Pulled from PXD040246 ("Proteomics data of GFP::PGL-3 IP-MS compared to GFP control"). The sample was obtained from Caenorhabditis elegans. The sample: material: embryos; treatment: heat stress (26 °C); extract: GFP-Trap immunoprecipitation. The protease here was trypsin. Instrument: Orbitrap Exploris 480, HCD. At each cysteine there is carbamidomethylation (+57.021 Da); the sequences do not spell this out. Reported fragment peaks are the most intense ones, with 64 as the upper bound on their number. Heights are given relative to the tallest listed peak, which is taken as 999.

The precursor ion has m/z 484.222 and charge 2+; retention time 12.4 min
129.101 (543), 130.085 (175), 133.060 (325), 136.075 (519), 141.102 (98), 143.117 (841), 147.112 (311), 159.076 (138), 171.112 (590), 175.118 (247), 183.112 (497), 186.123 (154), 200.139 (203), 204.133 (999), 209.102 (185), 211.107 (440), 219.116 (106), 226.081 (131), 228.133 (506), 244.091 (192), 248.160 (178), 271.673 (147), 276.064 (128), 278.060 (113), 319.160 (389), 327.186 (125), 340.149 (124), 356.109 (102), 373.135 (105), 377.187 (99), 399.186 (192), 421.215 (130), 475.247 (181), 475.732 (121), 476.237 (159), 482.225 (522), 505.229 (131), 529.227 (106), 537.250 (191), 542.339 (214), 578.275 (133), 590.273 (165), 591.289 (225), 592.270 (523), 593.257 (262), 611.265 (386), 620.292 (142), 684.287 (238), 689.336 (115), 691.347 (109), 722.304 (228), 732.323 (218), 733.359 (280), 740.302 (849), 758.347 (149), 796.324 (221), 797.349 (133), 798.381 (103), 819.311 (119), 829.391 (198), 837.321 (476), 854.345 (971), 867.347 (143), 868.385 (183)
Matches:
- LNEEYDGK, probability 0.99
Chemical formula: C41H62N10O17; Matched intensity: 49%; Source protein: Non-centrosomal microtubule array protein 1 (noca-1, G5EEK3); Organism: Caenorhabditis elegans; Precursor neutral mass: 966.429 Da; Residues whose order the peaks leave open: none
Identified fragments: 129.101 is y1-18 | 130.085 is y1-17 | 136.075 is Y immonium | 147.112 is y1 | 186.123 is y2-18 | 200.139 is a2 | 204.133 is y2 | 211.107 is b2-17 | 226.081 is int(NE-18) | 228.133 is b2 | 244.091 is int(NE) | 319.160 is y3 | 340.149 is b3-17 | 373.135 is int(NEE) | 482.225 is y4 | 593.257 is y5-18 | 611.265 is y5 | 722.304 is y6-18 | 740.302 is y6 | 837.321 is y7-17 | 854.345 is y7